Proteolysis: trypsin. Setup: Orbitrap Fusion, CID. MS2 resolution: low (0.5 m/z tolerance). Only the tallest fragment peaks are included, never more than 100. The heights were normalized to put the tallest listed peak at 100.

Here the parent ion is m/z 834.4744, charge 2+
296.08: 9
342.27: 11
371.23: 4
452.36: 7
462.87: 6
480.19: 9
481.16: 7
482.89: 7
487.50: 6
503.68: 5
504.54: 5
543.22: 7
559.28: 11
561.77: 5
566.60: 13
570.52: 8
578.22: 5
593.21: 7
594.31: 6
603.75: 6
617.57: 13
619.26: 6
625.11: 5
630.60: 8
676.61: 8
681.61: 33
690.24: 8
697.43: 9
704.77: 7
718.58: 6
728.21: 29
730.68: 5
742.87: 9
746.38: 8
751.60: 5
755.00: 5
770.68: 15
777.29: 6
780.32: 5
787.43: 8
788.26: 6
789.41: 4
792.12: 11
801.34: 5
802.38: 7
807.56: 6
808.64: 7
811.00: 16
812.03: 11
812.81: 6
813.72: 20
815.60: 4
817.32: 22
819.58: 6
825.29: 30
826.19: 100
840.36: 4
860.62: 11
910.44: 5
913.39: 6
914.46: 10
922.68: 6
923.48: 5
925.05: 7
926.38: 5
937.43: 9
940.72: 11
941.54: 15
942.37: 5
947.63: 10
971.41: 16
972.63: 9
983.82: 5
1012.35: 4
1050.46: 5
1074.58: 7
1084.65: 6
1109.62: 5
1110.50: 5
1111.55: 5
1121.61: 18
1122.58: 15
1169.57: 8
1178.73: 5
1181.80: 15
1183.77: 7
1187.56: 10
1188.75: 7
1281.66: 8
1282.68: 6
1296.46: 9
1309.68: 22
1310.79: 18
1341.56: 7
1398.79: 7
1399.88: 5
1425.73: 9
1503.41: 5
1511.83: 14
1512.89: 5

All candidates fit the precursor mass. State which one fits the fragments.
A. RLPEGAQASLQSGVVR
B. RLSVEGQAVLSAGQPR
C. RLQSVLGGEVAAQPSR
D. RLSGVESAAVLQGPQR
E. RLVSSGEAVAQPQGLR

C = RLQSVLGGEVAAQPSR.

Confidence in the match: confident, 99%
Peak annotations: 728.21 y7 | 914.46 y9 | 971.41 y10 | 1084.65 y11 | 1398.79 y14 | 1511.83 y15 | 697.43 b6 | 940.72 b9 | 1110.50 b11 | 1181.80 b12 | 1309.68 b13 | 342.27 y3-NH3 | 840.36 y8-NH3 | 1281.66 a13 | 825.29 parent-H2O++ | 1310.79 b13 iso1 | 1399.88 y14 iso1 | 1512.89 y15 iso1